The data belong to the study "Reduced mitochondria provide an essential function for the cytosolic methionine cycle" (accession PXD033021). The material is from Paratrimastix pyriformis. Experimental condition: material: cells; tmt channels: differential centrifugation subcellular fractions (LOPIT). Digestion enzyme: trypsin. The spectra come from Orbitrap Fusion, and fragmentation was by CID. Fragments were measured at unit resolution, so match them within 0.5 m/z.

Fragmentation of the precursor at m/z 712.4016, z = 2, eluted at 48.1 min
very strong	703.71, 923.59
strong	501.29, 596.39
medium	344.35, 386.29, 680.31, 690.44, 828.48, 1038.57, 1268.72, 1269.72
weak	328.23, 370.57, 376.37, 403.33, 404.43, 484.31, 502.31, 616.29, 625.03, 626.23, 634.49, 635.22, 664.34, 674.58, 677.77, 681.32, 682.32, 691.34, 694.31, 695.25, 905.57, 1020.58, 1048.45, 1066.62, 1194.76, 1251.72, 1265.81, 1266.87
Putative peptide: [+229.1629]-RDPTEGYK[+229.1629] [98%]
Modified residues: a TMT 6/10/11-plex tag on the N-terminus and a TMT 6/10/11-plex tag on K8
Elemental formula: C57[13C]8H104N14[15N]2O19
Calculated monoisotopic mass: 1422.7873 Da
Explained intensity: 61%
Protein: RNA helicase (PAPYR_216, A0ABQ8UV61)
Species: Paratrimastix pyriformis
Residues the ladder does not order: P3-E5, G6-Y7
Labelled peaks:
376.37: y1
386.29: b1
484.31: b2-NH3
501.29: b2
502.31: b2+i
596.39: y3
703.71: prec-H2O²⁺
828.48: b5
905.57: y6-H2O
923.59: y6
1020.58: y7-H2O or a7
1038.57: y7
1048.45: b7